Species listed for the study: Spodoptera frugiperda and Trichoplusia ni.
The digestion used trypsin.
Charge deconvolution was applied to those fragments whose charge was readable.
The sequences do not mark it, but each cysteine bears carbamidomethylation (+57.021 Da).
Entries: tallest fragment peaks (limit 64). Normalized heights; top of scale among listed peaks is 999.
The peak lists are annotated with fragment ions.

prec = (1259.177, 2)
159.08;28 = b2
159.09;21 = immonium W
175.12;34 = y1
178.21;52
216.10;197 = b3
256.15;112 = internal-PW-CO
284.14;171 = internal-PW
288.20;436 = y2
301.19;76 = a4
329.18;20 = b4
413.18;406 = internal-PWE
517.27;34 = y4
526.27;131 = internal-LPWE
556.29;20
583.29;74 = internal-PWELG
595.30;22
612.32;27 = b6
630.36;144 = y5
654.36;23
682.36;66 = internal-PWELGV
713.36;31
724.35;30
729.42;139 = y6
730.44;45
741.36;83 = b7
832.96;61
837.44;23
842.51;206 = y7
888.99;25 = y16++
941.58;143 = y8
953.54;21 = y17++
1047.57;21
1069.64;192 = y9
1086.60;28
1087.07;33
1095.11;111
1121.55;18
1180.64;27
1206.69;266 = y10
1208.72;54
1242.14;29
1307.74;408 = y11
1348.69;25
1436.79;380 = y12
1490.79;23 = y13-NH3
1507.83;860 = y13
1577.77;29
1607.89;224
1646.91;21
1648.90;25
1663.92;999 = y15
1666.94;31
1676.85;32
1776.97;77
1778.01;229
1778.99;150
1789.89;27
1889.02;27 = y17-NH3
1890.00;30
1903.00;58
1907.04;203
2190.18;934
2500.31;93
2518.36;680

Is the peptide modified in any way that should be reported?
No, none.

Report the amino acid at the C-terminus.
Arginine (R).

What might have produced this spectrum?
* SAGLPWELGVAETHQVLVLNDLR (secure)